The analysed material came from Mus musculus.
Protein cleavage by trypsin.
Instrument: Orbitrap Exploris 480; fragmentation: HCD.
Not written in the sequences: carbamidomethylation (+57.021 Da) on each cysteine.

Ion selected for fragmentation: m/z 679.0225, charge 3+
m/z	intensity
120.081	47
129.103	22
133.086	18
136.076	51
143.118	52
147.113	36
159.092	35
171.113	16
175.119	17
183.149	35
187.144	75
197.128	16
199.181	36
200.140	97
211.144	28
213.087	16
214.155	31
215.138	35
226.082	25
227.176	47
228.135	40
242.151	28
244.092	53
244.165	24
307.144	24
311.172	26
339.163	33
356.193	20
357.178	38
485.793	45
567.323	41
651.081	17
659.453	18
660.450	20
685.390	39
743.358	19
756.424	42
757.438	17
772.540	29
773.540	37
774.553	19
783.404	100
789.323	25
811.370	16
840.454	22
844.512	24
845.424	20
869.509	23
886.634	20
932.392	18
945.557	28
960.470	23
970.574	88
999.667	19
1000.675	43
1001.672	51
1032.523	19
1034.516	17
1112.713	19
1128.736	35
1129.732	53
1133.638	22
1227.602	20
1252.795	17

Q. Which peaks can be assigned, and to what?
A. y1-H2O = 129.103 | y1 = 147.113 | imm W = 159.092 | b2-H2O = 226.082 | b2 = 244.092 | y2 = 307.144 | b3-H2O = 339.163 | b3 = 357.178 | b5 = 567.323 | y5 = 743.358 | y12++ = 783.404 | y9 = 1227.602

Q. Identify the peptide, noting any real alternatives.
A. ENLLPLQGQLWHLWCK (confident)

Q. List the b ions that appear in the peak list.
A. b2, b3 and b5.

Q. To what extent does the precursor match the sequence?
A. The calculated m/z equals 679.0243; accordingly, the error equals -2.6 ppm.

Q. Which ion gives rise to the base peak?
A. Identity of m/z 783.404: y12++ - the last 12 residues (PLQGQLWHLWCK), charge 2+.

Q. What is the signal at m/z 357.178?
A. mz=357.178; ion=b3; description=the first 3 residues (ENL), charge 1+